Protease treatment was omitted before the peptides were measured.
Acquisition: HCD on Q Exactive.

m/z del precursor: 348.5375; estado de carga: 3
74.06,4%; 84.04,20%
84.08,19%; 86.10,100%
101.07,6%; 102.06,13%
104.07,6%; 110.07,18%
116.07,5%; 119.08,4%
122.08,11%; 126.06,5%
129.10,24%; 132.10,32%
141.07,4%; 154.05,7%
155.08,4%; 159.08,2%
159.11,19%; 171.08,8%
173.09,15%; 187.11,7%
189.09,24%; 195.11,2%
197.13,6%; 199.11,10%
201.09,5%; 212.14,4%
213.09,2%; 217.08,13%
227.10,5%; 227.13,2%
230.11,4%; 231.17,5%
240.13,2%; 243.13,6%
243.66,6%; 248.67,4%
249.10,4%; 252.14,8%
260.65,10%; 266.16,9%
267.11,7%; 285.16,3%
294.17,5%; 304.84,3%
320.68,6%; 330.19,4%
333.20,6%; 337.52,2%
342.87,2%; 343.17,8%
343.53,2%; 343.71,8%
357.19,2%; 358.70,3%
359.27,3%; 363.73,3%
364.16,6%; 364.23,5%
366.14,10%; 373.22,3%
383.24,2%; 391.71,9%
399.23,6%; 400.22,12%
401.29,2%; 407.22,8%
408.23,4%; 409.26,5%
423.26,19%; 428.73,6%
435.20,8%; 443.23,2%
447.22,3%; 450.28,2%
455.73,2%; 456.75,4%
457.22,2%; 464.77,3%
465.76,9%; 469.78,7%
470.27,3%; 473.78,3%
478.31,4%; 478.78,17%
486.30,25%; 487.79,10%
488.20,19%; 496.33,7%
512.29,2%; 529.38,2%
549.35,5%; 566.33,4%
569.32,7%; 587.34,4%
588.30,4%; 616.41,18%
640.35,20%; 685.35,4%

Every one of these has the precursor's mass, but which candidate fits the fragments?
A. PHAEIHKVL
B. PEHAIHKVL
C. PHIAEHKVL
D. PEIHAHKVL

B
Match counts for b and y ions: 11 for A, 14 for B, 10 for C and 12 for D.

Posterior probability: 0.99
Fragment annotation: [(86.10, "Imm-L/I"), (132.10, "y1"), (84.04, "Imm-E-H2O"), (84.08, "Imm-K-NH3"), (110.07, "Imm-H"), (102.06, "Imm-E"), (199.11, "a2"), (407.22, "b7 2+"), (435.20, "b4"), (343.17, "b6 2+"), (496.33, "y4"), (364.16, "b3"), (227.10, "b2"), (409.26, "y7 2+"), (231.17, "y2"), (685.35, "b6"), (248.67, "y4 2+"), (478.31, "y4-H2O"), (456.75, "b8 2+"), (473.78, "y8 2+"), (359.27, "y3"), (464.77, "y8-H2O 2+"), (450.28, "AIHK internal")]